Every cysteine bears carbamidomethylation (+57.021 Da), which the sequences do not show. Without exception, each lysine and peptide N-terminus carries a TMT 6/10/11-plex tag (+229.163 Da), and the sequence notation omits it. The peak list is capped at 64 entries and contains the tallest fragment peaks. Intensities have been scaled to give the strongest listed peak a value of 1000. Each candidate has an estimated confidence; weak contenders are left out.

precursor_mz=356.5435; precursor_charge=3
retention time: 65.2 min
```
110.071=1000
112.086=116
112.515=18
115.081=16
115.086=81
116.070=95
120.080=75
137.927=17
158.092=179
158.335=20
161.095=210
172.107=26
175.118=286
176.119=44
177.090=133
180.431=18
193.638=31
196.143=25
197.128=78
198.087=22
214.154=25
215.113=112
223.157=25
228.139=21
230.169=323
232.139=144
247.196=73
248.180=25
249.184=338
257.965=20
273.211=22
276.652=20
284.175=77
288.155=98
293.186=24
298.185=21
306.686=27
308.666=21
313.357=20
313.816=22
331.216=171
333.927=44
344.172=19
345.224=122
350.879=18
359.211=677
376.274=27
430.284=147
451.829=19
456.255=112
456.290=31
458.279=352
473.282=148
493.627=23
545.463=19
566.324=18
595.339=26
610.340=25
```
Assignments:
| m/z | ion |
|---|---|
| 110.07 | imm. H |
| 112.09 | imm. R-NH3 |
| 158.09 | y1-NH3 |
| 175.12 | y1 |
| 215.11 | y2-NH3 |
| 230.17 | cleaved tag |
| 232.14 | y2 |
| 331.22 | a1 |
| 345.22 | y3 |
| 359.21 | b1 |
| 430.28 | a2 |
| 456.26 | y4-NH3 |
| 458.28 | b2 |
| 473.28 | y4 |
| 595.34 | b3 |
| 610.34 | y5 |
ID: EVHQLGR (very strong, 99%)
Modifications: only the fixed ones
Calculated mass: 1066.6086 Da
Precursor mass error: +0.0 ppm
Intensity explained: 66%
Bonds covered: 6 of 6
Neutral mass: 1066.609 Da
Order not shown by the fragments: none

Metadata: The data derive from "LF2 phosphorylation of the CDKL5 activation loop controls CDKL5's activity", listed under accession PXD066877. The sample is from Chlamydomonas reinhardtii. Sample details: method: TMT 6-plex, Q Exactive Plus. Proteins were proteolysed with trypsin. Fragmentation used: HCD.